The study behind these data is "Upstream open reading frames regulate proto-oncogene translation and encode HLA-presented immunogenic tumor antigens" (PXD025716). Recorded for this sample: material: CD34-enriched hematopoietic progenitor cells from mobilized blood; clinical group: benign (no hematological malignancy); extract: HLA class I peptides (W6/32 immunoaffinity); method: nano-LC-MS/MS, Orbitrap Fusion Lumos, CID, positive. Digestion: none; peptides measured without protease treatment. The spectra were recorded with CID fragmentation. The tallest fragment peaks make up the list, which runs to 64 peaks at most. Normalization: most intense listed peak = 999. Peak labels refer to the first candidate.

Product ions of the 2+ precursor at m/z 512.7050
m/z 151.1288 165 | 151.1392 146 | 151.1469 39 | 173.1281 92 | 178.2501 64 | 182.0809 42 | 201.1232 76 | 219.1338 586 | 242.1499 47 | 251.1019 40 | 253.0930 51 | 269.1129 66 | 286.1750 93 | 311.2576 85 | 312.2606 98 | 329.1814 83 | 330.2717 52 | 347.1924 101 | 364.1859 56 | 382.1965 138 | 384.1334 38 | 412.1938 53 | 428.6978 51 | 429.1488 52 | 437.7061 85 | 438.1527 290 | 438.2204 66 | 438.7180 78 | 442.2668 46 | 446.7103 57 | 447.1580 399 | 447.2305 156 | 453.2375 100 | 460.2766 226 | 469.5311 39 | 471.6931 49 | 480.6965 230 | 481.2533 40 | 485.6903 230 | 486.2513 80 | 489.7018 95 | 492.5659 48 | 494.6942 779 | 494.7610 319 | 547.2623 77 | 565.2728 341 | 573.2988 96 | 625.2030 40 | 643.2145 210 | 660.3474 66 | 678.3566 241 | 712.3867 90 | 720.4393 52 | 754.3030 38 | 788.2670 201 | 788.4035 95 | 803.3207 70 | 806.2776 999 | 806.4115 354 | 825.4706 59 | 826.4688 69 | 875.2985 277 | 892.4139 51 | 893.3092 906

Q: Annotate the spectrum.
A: b7 at 806.2776, b8 at 893.3092, y2 at 219.1338, b8 2+ at 447.1580, b8-H2O 2+ at 438.1527, b8-H2O at 875.2985, b6 at 643.2145, b7-H2O at 788.2670, y3 at 382.1965, y2-H2O at 201.1232, y3-H2O at 364.1859, b2 at 253.0930, int(SY) at 251.1019, b6-H2O at 625.2030, y7-H2O at 754.3030, b3 at 384.1334

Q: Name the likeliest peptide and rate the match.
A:
1. DHMDGSYSL - almost certain
Probably mixed in: EHQAVLQSL, charge 2, m/z 512.77; its peaks: y3 at 347.1924, y4 at 460.2766, b5 at 565.2728, b6 at 678.3566, b7 at 806.4115